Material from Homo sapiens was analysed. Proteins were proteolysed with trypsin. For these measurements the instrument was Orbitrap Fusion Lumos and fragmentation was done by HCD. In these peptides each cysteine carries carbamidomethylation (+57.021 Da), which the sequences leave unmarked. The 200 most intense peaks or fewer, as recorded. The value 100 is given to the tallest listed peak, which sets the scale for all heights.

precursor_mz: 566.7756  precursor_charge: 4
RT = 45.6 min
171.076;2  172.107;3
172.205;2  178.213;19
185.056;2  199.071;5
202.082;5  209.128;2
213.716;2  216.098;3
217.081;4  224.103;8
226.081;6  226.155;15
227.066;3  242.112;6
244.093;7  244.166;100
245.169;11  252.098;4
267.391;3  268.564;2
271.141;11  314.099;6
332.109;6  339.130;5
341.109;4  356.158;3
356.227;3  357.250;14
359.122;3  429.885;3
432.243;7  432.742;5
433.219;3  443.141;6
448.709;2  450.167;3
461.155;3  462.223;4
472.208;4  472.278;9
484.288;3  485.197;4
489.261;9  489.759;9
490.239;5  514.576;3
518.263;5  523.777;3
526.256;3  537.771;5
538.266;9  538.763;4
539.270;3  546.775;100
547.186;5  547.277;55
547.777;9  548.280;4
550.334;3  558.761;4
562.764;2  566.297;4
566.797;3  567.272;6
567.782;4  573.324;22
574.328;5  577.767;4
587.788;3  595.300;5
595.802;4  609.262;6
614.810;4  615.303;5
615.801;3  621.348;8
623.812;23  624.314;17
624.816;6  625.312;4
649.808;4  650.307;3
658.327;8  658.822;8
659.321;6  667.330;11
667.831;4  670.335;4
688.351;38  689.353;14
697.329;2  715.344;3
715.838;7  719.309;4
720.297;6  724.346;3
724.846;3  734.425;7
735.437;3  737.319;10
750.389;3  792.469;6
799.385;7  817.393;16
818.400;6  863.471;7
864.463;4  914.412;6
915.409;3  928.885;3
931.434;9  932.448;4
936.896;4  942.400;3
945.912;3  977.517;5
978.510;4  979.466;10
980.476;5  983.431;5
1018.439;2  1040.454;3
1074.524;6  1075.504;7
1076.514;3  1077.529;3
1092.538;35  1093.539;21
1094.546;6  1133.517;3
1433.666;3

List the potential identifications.
1) IK(+114.04)QHLENDPGSNEDTDIPK, confident

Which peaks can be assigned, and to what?
199.071 [DT-18 internal], 202.082 [SN internal], 216.098 [EN-28 internal], 217.081 [DT internal], 224.103 [PGS-18 internal], 226.081 [EN-18 internal], 226.155 [y2-18], 242.112 [PGS internal], 244.093 [EN internal], 244.166 [y2], 245.169 [y2 iso1], 314.099 [DTD-18 internal], 332.109 [DTD internal], 341.109 [END-18 internal], 356.158 [PGSN internal], 356.227 [b2], 357.250 [y3], 359.122 [END internal], 432.243 [b6^2+], 432.742 [b6^2+ iso1], 461.155 [EDTD internal], 472.278 [y4], 484.288 [b3], 485.197 [PGSNE internal], 489.261 [b7^2+], 489.759 [b7^2+ iso1], 526.256 [b13^3+], 537.771 [b8-18^2+], 538.266 [b8-17^2+], 538.763 [b8-17^2+ iso1], 539.270 [b8-17^2+ iso2], 546.775 [b8^2+], 547.277 [b8^2+ iso1], 547.777 [b8^2+ iso2], 548.280 [b8^2+ iso3], 573.324 [y5], 574.328 [y5 iso1], 577.767 [y11-18^2+], 595.300 [b9^2+], 595.802 [b9^2+ iso1], 614.810 [b10-18^2+], 615.303 [b10-17^2+], 615.801 [b10-17^2+ iso1], 621.348 [b4], 623.812 [b10^2+], 624.314 [b10^2+ iso1], 624.816 [b10^2+ iso2], 625.312 [b10^2+ iso3], 658.327 [b11-18^2+], 667.330 [b11^2+], 667.831 [b11^2+ iso1], 670.335 [y6-18], 688.351 [y6], 689.353 [y6 iso1], 715.344 [b12-18^2+], 715.838 [b12-17^2+], 724.346 [b12^2+], 724.846 [b12^2+ iso1], 734.425 [b5], 799.385 [y7-18], 817.393 [y7], 818.400 [y7 iso1], 863.471 [b6], 914.412 [y8-17], 915.409 [y8-17 iso1], 931.434 [y8], 945.912 [b16-17^2+], 977.517 [b7], 1074.524 [b8-18], 1075.504 [y10], 1076.514 [y10 iso1], 1092.538 [b8], 1093.539 [b8 iso1], 1094.546 [b8 iso2]

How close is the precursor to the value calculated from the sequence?
The m/z calculates to 566.7752, so the error is +0.7 ppm.

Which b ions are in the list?
b2, b3, b4, b5, b6, b7, b8, b9, b10, b11, b12 and b13.

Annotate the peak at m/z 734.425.
It is b5 at m/z 734.425: the first 5 residues (IKQHL), charge 1+.

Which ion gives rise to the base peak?
Identity of m/z 244.166: y2 - the last 2 residues (PK), charge 1+.